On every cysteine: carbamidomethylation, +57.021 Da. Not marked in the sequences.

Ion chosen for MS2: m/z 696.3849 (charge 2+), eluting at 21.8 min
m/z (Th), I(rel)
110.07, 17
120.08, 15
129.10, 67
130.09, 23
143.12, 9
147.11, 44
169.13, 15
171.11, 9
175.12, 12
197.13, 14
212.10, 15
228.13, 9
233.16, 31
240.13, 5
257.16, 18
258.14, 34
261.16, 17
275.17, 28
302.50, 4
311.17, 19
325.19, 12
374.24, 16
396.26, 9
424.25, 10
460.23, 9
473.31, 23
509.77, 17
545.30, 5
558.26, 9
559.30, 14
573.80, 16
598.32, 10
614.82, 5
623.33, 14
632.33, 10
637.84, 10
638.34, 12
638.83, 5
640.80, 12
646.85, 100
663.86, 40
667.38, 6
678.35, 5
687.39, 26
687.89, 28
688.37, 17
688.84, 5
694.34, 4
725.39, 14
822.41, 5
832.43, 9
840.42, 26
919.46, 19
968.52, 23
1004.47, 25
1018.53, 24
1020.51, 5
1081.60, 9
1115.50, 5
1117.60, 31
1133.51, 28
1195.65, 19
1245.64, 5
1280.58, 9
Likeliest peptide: VPNLKDHDVVQK
Assignment confidence: very strong, 99%
Modifications: none
Matched intensity: 72%
Cleavages seen: 10 of 11
Observed mass: 1390.755 Da
Matched peaks: y11^2 (646.85); y1-18 (129.10); y1 (147.11); y2-17 (258.14); b10 (1117.60); p-18^2 iso1 (687.89); y2 (275.17); p-18^2 (687.39); y7 (840.42); b9 (1018.53); y4 (473.31); y8 (968.52); y1-17 (130.09); b3 (311.17); b8 (919.46); y10 (1195.65); y2-18 (257.16); b9^2 (509.77); H immonium (110.07); y3 (374.24); a2 (169.13); int PN (212.10); y6 (725.39); b10^2 (559.30); b11^2 (623.33); b2 (197.13); y11-17^2 (638.34); b6-18^2 (325.19); b4 (424.25); y10^2 (598.32); y11-18^2 (637.84); b8^2 (460.23); int NL (228.13); y9 (1081.60); a4 (396.26); b6 (667.38); y7-18 (822.41); b11-17^2 (614.82); b11 (1245.64)

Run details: Sample species: Nasonia vitripennis. Enzyme: trypsin. Source instrument: Q Exactive HF.